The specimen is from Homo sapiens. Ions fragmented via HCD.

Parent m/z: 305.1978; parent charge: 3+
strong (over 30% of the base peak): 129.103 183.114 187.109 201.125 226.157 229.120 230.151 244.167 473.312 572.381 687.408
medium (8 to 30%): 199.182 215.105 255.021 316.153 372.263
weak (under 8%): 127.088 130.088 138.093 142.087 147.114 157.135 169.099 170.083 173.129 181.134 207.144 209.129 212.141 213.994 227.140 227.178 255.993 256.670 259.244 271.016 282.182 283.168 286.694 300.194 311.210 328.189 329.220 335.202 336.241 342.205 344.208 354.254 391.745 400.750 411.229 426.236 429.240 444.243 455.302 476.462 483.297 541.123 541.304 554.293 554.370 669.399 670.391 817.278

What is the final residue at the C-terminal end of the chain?
Lysine (K).

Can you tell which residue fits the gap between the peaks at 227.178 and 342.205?
That is a gap of 115.027, so it matches aspartate (D) (residue mass 115.027).

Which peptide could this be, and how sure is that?
ILDVTKPK
Chance of being right: 99%
Competing matches: nothing close

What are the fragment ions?
147.114: y1
244.167: y2
372.263: y3
473.312: y4
572.381: y5
286.694: y5(2+)
687.408: y6
344.208: y6(2+)
400.750: y7(2+)
227.178: b2
342.205: b3
129.103: y1-18
130.088: y1-17
226.157: y2-18
227.140: y2-17
354.254: y3-18
455.302: y4-18
554.370: y5-18
669.399: y6-18
335.202: y6-18(2+)
391.745: y7-18(2+)
199.182: a2
173.129: int. VT-28
183.114: int. VT-18
187.109: int. DV-28
201.125: int. VT
212.141: int. TK-18
215.105: int. DV
229.120: int. LD
230.151: int. TK
311.210: int. VTK-18
316.153: int. DVT
328.189: int. LDV
329.220: int. VTK
429.240: int. LDVT

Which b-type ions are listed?
b2 and b3.